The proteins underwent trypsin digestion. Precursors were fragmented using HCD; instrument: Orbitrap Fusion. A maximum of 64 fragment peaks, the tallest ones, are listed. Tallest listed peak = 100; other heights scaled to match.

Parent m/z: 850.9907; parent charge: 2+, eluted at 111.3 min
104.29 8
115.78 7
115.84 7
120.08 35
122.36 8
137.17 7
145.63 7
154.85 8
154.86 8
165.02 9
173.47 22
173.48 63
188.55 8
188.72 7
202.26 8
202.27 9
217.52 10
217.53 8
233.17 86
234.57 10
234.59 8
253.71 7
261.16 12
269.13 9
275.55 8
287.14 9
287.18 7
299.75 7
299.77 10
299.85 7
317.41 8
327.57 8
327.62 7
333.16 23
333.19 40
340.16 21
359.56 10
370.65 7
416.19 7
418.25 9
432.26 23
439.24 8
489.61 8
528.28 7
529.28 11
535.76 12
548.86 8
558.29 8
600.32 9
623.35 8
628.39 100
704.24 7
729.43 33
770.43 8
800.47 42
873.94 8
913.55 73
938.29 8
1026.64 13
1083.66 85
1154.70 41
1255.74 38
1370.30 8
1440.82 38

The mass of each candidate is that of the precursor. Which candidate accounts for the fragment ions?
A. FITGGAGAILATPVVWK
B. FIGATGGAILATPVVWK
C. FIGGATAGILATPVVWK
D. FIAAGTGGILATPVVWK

Result: C, FIGGATAGILATPVVWK.

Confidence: 0.99
Peak identities:
| m/z | ion |
|---|---|
| 120.08 | immonium F |
| 233.17 | a2 |
| 261.16 | b2 |
| 287.14 | int(GGAT) |
| 333.19 | y2 |
| 432.26 | y3 |
| 529.28 | b6-H2O |
| 600.32 | b7-H2O |
| 628.39 | y5 |
| 729.43 | y6 |
| 770.43 | b9-H2O |
| 800.47 | y7 |
| 913.55 | y8 |
| 1026.64 | y9 |
| 1083.66 | y10 |
| 1154.70 | y11 |
| 1255.74 | y12 |
| 1440.82 | y15 |